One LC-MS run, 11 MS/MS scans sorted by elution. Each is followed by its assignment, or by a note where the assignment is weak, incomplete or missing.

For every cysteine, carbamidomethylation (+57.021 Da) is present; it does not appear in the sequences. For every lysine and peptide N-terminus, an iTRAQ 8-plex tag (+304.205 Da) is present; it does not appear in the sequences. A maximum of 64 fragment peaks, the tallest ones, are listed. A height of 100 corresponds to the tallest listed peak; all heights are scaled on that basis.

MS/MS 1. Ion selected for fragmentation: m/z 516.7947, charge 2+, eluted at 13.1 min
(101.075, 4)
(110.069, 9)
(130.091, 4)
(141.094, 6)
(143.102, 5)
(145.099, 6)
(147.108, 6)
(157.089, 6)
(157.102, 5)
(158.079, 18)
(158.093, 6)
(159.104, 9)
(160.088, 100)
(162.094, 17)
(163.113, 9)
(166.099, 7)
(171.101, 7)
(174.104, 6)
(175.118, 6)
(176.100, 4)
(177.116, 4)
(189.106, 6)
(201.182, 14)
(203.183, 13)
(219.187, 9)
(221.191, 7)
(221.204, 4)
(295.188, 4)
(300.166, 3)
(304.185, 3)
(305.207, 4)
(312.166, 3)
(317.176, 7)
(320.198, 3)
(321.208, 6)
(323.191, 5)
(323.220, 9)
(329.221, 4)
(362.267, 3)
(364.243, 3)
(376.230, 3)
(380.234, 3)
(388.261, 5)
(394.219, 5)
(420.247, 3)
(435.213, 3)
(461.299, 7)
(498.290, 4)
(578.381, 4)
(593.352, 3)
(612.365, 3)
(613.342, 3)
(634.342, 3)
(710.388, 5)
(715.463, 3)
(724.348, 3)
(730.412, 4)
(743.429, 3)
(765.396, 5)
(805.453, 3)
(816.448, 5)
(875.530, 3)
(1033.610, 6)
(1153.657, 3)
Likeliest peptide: unidentified

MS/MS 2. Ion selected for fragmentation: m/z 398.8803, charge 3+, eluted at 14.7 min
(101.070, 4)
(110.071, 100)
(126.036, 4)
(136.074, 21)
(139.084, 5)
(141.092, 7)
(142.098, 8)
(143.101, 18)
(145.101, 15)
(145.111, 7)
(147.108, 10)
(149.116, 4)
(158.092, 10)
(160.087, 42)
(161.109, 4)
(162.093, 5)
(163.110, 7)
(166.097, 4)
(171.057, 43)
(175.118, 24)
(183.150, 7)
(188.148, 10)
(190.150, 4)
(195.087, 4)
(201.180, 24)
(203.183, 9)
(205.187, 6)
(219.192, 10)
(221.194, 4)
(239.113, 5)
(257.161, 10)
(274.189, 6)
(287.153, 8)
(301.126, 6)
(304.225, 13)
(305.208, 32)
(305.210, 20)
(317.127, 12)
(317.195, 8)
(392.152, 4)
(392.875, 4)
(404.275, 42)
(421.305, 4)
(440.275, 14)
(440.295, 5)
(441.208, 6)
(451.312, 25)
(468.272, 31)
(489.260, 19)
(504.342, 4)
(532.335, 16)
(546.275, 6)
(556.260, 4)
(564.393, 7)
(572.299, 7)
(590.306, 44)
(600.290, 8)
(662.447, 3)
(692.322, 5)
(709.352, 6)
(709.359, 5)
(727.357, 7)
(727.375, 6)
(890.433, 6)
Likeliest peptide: none found

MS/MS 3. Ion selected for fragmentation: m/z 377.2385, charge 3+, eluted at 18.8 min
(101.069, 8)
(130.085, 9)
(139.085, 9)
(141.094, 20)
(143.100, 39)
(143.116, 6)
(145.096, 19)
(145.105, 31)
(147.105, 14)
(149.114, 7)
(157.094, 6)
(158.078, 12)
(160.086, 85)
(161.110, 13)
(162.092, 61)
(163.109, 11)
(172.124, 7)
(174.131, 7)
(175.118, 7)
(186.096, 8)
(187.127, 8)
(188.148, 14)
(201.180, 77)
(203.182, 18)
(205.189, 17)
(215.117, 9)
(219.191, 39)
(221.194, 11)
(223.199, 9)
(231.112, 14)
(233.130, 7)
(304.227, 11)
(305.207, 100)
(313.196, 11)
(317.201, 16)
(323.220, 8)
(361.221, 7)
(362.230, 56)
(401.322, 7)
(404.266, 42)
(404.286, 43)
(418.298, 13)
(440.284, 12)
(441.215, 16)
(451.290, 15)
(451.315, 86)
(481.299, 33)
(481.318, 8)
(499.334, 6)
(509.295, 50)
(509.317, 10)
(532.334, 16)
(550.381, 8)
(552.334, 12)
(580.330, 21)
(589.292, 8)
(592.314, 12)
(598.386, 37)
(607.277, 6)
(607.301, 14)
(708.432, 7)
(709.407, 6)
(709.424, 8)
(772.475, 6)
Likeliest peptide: none found

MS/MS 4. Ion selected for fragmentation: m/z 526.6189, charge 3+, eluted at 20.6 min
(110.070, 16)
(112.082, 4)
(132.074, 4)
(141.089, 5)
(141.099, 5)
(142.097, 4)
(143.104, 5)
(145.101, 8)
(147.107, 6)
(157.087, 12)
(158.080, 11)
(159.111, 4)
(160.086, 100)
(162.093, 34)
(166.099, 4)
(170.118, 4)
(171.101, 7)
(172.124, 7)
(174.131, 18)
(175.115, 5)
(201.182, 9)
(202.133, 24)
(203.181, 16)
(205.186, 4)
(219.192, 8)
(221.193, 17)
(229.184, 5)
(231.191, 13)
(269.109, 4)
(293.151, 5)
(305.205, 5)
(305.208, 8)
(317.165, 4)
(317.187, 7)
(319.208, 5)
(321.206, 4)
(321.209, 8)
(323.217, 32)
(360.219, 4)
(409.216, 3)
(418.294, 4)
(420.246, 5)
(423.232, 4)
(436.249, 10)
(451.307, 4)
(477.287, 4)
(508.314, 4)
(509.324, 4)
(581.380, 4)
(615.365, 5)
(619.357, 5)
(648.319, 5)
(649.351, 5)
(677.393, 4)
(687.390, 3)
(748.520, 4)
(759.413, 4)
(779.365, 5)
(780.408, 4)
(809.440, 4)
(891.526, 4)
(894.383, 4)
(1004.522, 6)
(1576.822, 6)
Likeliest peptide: unknown

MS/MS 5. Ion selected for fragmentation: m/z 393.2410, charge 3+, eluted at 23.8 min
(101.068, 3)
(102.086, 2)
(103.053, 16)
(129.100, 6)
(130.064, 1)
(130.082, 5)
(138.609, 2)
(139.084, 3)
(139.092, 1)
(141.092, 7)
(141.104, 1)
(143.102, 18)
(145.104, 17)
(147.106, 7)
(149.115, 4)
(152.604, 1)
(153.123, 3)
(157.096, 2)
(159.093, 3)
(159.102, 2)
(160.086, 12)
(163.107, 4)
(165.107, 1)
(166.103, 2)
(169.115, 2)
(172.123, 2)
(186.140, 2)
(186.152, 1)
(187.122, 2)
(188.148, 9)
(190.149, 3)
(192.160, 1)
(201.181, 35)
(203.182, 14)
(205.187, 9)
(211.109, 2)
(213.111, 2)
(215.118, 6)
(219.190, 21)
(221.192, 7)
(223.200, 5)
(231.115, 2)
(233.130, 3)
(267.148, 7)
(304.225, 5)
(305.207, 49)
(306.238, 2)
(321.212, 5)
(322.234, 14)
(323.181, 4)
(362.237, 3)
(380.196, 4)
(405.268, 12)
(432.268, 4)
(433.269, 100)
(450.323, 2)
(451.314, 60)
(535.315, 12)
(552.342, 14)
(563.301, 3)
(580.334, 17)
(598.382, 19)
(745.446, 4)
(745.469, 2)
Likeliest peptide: unidentified

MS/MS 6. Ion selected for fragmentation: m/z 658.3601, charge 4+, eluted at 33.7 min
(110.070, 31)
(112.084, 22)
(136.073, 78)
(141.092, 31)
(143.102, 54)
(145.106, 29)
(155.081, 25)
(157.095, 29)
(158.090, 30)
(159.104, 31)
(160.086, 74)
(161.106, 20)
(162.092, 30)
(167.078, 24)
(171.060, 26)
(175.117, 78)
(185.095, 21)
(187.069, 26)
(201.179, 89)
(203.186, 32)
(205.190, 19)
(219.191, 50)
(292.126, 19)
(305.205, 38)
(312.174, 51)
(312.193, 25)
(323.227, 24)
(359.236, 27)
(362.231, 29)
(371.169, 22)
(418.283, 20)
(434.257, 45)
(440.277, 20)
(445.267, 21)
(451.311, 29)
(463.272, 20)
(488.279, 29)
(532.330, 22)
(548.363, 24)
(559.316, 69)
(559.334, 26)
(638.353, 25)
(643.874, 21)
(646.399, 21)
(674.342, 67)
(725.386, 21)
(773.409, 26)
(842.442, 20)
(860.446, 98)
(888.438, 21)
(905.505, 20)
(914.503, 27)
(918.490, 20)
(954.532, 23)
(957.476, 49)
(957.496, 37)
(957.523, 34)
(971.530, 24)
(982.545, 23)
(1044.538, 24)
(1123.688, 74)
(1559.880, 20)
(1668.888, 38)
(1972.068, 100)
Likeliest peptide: no reliable match

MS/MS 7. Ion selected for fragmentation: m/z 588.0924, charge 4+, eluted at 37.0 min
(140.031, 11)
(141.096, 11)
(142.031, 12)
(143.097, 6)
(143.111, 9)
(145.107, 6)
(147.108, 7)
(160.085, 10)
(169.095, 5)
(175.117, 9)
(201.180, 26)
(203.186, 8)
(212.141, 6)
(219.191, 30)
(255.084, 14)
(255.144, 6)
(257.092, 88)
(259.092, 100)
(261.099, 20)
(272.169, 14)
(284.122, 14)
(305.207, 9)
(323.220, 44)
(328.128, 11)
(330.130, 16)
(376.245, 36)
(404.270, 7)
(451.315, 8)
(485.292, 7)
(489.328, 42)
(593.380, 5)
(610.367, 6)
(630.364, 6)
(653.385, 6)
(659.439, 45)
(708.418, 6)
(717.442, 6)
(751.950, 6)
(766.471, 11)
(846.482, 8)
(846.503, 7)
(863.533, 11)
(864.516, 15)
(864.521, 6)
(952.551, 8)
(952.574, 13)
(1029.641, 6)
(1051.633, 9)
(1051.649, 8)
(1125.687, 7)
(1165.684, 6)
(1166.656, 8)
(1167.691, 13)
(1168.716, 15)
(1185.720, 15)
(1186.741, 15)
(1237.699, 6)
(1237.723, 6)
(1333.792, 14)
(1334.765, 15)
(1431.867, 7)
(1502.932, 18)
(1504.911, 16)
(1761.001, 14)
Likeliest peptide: unknown

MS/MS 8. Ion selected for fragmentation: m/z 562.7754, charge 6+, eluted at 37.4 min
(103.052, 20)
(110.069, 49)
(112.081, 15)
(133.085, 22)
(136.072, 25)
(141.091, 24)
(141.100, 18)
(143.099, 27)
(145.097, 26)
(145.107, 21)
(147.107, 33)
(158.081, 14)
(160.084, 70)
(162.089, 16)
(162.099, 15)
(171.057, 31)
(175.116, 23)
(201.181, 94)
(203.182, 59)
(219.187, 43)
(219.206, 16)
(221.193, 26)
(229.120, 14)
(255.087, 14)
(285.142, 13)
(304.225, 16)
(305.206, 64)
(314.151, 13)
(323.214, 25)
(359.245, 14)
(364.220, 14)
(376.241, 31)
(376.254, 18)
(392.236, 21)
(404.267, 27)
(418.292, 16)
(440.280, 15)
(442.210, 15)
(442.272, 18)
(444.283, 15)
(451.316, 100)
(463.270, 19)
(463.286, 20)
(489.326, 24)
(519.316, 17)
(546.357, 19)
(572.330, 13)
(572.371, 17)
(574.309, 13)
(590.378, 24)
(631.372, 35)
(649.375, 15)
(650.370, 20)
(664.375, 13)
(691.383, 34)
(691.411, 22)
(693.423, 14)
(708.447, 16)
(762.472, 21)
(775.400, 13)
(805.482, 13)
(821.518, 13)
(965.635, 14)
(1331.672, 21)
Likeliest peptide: not identified

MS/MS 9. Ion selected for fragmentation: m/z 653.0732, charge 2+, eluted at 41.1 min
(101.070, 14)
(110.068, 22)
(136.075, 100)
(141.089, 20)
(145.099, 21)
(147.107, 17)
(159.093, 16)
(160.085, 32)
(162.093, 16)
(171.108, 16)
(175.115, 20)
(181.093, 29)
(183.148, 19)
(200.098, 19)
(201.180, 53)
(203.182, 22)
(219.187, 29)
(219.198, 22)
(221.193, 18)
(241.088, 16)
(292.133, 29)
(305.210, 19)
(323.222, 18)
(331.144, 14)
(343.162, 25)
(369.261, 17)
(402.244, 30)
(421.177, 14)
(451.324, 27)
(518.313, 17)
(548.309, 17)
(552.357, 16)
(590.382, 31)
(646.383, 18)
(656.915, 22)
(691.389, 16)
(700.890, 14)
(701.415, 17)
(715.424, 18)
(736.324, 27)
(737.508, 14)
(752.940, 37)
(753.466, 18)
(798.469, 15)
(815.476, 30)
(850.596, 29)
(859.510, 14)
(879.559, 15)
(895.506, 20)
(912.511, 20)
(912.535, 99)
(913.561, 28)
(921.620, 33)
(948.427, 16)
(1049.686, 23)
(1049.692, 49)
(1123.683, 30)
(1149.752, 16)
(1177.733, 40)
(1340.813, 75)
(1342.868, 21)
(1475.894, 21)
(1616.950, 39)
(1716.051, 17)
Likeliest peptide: unknown

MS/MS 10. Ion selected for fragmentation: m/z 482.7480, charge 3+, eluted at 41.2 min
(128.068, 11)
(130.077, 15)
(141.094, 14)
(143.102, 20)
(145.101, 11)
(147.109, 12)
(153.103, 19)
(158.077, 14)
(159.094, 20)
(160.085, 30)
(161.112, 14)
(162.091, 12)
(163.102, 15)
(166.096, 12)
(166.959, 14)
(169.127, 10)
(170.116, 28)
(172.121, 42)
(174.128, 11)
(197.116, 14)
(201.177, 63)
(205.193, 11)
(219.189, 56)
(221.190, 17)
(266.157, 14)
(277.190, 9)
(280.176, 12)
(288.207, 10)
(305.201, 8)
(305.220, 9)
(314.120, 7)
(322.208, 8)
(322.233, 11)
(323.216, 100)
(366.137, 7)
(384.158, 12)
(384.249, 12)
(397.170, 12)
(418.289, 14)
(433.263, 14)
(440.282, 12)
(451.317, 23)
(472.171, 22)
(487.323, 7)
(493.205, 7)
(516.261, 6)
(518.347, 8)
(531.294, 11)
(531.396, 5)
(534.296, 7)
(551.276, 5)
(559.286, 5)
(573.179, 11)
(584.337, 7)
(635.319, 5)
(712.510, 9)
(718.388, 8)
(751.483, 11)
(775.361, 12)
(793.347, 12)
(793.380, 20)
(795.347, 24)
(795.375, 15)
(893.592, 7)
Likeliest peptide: unknown

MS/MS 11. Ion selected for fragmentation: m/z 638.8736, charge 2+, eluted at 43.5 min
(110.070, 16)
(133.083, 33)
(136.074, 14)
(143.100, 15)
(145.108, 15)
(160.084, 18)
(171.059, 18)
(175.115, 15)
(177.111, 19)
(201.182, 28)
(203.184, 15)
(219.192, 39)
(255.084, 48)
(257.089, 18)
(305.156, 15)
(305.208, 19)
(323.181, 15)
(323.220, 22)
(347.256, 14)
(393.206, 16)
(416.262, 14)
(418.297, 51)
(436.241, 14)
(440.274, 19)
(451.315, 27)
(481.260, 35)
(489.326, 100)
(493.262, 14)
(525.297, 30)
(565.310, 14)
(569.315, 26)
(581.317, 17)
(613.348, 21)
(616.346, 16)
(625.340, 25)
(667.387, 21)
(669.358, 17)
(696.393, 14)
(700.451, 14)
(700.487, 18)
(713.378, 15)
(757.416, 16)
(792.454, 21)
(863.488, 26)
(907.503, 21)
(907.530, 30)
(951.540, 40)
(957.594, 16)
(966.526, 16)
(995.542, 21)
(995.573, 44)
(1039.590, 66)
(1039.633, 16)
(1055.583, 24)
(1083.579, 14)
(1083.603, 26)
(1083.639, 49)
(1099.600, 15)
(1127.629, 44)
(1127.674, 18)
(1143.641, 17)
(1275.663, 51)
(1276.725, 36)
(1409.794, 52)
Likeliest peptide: unidentified

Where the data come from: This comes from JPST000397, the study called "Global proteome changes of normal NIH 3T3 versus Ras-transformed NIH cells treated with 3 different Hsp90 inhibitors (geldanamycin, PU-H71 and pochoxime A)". The sample material stems from Mus musculus. Sample conditions: material: cultured fibroblast cells; time: 24 h treatment; medium: DMEM with 10% fetal bovine serum; mixed in run: normal NIH-3T3 and Ras-transformed NIH-3T3 cells treated with vehicle (DMSO), geldanamycin, PU-H71 or pochoxime A. The proteins underwent trypsin digestion. MS/MS acquired on TripleTOF 5600.